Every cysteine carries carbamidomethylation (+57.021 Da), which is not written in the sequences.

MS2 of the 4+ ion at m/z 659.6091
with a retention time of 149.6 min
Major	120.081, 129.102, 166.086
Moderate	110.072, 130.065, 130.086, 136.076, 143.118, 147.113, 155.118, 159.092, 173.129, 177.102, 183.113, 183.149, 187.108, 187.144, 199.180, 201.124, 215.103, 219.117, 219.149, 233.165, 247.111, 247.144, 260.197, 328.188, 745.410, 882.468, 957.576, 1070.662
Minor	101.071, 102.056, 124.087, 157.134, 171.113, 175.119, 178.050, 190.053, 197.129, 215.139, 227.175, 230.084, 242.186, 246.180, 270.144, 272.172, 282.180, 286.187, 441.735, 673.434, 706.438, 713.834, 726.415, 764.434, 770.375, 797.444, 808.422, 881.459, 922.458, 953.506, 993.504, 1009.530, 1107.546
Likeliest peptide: VM(ox)VSISLKFYKELQAHGADELLK, 90%
Modified residues: oxidation on M2
Chemical formula: C120H195N29O35S
Theoretical neutral mass: 2634.4091 Da
Mass error: -0.7 ppm
Cleavages seen: 8 of 22
Organism: Homo sapiens
Observed mass: 2634.407 Da
Order taken from the database: V1-M2, V3-K8, F9-Q14, G17-E20
Assigned peaks: 129.102 = y1-H2O; 120.081 = imm F; 136.076 = imm Y; 147.113 = y1; 130.086 = y1-NH3; 247.111 = b2; 957.576 = b9-CH4SO; 110.072 = imm H; 183.113 = b2-CH4SO; 745.410 = y7; 882.468 = y8; 260.197 = y2; 219.117 = a2; 187.144 = y3++; 242.186 = y2-H2O; 102.056 = imm E; 881.459 = y15++; 101.071 = imm Q; 441.735 = y8++; 953.506 = y9; 282.180 = b3-CH4SO

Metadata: This sample is of Homo sapiens origin. Sample details: material: peripheral blood mononuclear cells; treatment: inflammatory stimulation; extract: nuclear proteins; method: Q Exactive LC-MS/MS. Protease: trypsin. MS/MS fragmentation: HCD.